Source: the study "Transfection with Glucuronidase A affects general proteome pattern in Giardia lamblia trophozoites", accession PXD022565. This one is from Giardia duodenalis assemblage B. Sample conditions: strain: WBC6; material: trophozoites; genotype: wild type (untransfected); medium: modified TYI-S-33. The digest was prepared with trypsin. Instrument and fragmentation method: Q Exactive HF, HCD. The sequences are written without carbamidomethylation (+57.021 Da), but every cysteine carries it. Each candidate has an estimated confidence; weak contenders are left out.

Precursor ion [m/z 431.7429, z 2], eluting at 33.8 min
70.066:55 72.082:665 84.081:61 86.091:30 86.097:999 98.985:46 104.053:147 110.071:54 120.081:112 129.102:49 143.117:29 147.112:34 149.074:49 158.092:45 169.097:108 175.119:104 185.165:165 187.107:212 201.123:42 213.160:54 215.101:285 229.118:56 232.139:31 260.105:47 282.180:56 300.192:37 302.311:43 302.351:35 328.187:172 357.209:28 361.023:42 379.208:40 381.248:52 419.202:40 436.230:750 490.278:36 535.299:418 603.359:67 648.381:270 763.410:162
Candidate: VDLVGFGR
Assignment confidence: 99%
Could also be: nothing close
Chemical formula: C39H63N11O11; Theoretical neutral mass: 861.4709 Da; Matched intensity: 81%; Backbone bonds with an ion: 7 of 7; Source protein: NADH-dependent flavin oxidoreductase (QR46_4667, A0A132NNK4); Protein's organism: Giardia duodenalis
Labelled peaks: 72.082 is immonium V, 86.097 is immonium L/I, 120.081 is immonium F, 158.092 is y1-NH3, 175.119 is y1, 185.165 is int(LV-CO), 187.107 is a2, 201.123 is int(DL-CO), 213.160 is int(LV), 215.101 is b2, 229.118 is int(DL), 232.139 is y2, 300.192 is a3, 328.187 is b3, 379.208 is y3, 419.202 is y4-NH3, 436.230 is y4, 535.299 is y5, 648.381 is y6, 763.410 is y7